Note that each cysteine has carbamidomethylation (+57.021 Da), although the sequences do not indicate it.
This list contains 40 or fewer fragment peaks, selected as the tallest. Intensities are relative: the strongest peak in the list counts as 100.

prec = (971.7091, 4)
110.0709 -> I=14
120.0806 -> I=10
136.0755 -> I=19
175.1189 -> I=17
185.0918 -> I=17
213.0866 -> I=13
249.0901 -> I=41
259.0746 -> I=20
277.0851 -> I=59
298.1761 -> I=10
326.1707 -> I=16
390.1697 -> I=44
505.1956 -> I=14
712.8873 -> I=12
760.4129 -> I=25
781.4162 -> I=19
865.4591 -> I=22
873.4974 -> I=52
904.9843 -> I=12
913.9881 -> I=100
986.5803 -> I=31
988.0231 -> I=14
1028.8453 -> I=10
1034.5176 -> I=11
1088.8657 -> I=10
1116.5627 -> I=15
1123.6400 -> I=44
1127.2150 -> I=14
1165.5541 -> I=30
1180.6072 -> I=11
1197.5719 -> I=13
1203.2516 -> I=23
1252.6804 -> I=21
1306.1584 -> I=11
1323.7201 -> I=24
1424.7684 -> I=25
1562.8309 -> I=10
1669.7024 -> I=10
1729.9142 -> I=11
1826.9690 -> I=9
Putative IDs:
1. M[Oxidation]ELDDYTFNQHNKEEFPPAHTAEHLLNQLMVR [firm]
Mods: oxidation on M1; Error: -0.5 ppm; Intensity explained: 91%; Bond coverage: 19 of 31; Order taken from the database: M1-E2, T7-Q10, H11-N12, E14-F16, P18-A19, N27-V31
Ion assignments:
  175.1189 y1
  760.4129 y6
  873.4974 y7
  986.5803 y8
  1123.6400 y9
  1252.6804 y10
  1323.7201 y11
  1424.7684 y12
  712.8873 y12^2
  781.4162 y13^2
  1729.9142 y15
  865.4591 y15^2
  1826.9690 y16
  913.9881 y16^2
  1116.5627 y19^2
  1180.6072 y20^2
  1306.1584 y22^2
  1034.5176 y26^3
  1088.8657 y27^3
  1127.2150 y28^3
  1165.5541 y29^3
  1203.2516 y30^3
  277.0851 b2
  390.1697 b3
  505.1956 b4
  904.9843 y16-18^2
  213.0866 b2-64
  259.0746 b2-18
  326.1707 b3-64
  249.0901 a2
  110.0709 imm(H)
  120.0806 imm(F)
  136.0755 imm(Y)

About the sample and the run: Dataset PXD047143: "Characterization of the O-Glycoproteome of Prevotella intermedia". Taxonomy: Prevotella intermedia ATCC 25611 = DSM 20706. The sample: strain: ATCC 25611. The protease here was trypsin. Which instrument? Orbitrap Fusion Lumos.